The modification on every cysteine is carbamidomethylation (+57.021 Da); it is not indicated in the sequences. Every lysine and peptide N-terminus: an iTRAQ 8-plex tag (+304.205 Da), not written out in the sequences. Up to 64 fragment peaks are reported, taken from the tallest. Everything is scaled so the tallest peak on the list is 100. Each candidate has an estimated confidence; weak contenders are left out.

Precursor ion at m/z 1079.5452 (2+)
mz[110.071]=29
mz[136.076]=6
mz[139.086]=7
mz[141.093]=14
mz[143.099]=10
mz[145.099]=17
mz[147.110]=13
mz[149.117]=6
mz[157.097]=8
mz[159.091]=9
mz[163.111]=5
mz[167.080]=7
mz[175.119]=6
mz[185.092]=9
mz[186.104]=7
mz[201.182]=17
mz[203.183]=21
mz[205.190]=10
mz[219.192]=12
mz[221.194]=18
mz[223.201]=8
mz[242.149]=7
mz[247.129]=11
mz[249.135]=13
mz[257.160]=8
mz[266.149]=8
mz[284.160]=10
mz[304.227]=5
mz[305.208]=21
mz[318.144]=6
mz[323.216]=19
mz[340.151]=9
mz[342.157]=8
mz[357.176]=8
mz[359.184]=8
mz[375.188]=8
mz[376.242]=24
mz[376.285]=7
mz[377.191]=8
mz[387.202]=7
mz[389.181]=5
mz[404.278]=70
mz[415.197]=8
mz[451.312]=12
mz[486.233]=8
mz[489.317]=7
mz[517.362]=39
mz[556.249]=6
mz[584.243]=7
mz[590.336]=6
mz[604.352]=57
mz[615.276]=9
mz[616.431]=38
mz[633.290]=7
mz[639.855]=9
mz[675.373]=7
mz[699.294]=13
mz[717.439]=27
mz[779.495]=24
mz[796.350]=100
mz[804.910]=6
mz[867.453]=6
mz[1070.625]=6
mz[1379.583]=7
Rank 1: VIVYPYEGHPPGYAEY
How sure: toss-up, 60%
Precursor neutral mass: 2157.076 Da
Ions assigned: 110.071 -> immonium H, 136.076 -> immonium Y, 318.144 -> internal PGY, 376.285 -> a1, 389.181 -> internal PGYA, 404.278 -> b1, 415.197 -> internal PPGY, 486.233 -> internal PPGYA, 517.362 -> b2, 584.243 -> internal PYEGH, 615.276 -> internal PPGYAE, 616.431 -> b3, 699.294 -> y6, 779.495 -> b4, 796.350 -> y7, 1379.583 -> y12

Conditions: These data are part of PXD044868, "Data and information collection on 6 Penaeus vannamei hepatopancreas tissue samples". The biological material was derived from Penaeus vannamei. Experimental condition: material: hepatopancreas; treatment: white spot syndrome virus infection; time: 12 h post infection. Enzyme: trypsin. For these measurements the instrument was Q Exactive HF.